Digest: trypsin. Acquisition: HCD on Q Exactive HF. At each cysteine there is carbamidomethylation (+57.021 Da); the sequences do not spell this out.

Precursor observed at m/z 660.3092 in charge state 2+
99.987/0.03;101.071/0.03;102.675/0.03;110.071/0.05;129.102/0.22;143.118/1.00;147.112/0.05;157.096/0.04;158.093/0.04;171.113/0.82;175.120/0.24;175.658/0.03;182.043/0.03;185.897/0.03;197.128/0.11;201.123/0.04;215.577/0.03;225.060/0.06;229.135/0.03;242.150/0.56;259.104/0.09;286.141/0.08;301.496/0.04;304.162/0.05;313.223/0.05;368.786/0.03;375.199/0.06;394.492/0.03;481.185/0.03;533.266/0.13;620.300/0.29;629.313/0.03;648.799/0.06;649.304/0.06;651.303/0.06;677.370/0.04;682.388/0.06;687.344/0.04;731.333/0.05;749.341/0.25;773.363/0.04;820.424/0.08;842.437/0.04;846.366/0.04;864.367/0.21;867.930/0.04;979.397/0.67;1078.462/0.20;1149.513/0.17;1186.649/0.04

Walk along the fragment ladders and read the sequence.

Precursor m/z = 660.3092, charge = 2+, neutral mass = 1318.604 Da.

y-ion ladder, read starting at the C-terminus, from H2O plus a proton (19.018):
y1 175.120: +156.102 = R
y2 304.162: +129.042 = E
y3 375.199: +71.037 = A
y5 533.266: +158.067 = a gap that fits A + S, or G + T (order open)
y6 620.300: +87.034 = S
y7 749.341: +129.041 = E
y8 864.367: +115.026 = D
y9 979.397: +115.030 = D
y10 1078.462: +99.065 = V
y11 1149.513: +71.051 = A
MH+ minus the last y ion: 170.10 = a gap that fits A + V, or G + L/I (order open)

Beginning at a proton (1.007), read the b ions from the N-terminus:
b2 171.113: +170.106 = a gap that fits A + V, or G + L/I (order open)
b3 242.150: +71.037 = A

Sequence with mass gaps: {170.106}AVDDES{158.067}AER.

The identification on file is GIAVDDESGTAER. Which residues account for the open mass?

GI accounts for the 170.106 gap (calc. 170.106).
GT accounts for the 158.067 gap (calc. 158.069).
Peptide mass: 1318.600 Da (calculated).

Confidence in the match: near certain, 99%
Labelled peaks: {"a2": 143.12, "y1-NH3": 158.09, "b2": 171.11, "y1": 175.12, "b3": 242.15, "int(AVD)": 286.14, "y2": 304.16, "y3": 375.20, "y5": 533.27, "y6": 620.30, "precursor-H2O++": 651.30, "y7-H2O": 731.33, "y7": 749.34, "y8-H2O": 846.37, "y8": 864.37, "y9": 979.40, "y10": 1078.46, "y11": 1149.51}